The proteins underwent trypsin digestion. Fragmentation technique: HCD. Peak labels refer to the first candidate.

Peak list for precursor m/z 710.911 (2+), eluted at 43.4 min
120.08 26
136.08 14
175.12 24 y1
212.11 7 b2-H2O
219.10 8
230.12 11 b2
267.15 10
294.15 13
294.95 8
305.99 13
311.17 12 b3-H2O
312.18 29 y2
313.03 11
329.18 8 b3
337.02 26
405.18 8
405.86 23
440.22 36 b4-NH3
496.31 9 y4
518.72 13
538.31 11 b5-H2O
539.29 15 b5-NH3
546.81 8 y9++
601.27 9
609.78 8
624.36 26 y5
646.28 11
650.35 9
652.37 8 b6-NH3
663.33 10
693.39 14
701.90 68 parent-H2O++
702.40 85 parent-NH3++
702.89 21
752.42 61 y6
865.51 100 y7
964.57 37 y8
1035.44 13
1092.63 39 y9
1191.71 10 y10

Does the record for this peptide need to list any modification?
None.

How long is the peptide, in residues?
Its length is 12 residues.

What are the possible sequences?
- QTVQVIQQALHR (almost certain)

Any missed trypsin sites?
Count: 0.

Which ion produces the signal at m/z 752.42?
The ion y6 gives the peak at m/z 752.42; it corresponds to the last 6 residues (QQALHR), charge 1+.

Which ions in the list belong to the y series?
y1, y2, y4, y5, y6, y7, y8, y9 and y10.

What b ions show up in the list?
b2 and b3.